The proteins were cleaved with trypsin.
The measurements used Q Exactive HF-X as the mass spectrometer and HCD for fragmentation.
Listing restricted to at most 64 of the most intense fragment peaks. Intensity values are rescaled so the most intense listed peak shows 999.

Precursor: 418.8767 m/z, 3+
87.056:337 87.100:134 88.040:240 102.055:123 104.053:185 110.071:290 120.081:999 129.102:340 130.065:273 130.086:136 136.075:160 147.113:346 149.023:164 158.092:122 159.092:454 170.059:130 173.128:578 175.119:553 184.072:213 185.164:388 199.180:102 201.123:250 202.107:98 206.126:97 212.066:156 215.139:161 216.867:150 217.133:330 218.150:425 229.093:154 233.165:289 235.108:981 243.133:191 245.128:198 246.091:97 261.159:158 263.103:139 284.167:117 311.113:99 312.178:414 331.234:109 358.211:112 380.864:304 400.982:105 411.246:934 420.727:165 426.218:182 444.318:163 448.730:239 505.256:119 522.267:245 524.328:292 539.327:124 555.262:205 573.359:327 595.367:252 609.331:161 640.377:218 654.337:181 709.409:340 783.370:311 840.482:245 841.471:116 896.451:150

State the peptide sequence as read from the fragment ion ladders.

The precursor at m/z 418.8767, charge 3+, has a neutral mass of 1253.608 Da.

y ladder, read from the C-terminal end, beginning with water plus a proton (19.018):
y1 175.119: +156.101 = R
y2 312.178: +137.059 = H
y3 411.246: +99.068 = V
y4 524.328: +113.082 = L/I
y5 595.367: +71.039 = A
y6 709.409: +114.042 = N
Taking the last y ion from MH+ leaves 545.21 = a stretch of undetermined residues

So far the sequence reads {545.21}NALVHR, with masses in place of the unread parts. L = Leu or Ile.

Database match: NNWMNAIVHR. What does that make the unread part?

NNWM accounts for the 545.21 gap (calc. 545.206).
Its calculated mass is 1253.609 Da, and the precursor gives 1253.608.

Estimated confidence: almost certain, 99%
Assigned peaks: a1 (87.056); imm. M (104.053); imm. H (110.071); y1-NH3 (158.092); imm. W (159.092); y1 (175.119); y3^2 (206.126); b2-NH3 (212.066); b2 (229.093); y2 (312.178); y9^3 (380.864); y3 (411.246); y7^2 (420.727); y8-NH3^2 (505.256); y4 (524.328); y5 (595.367); y6 (709.409)
Apparently also in the isolation window: LPFLEVEHNR, 3+, precursor 418.56. Ions: b3 (358.211); y3 (426.218); y4 (555.262); y6 (783.370); y7 (896.451)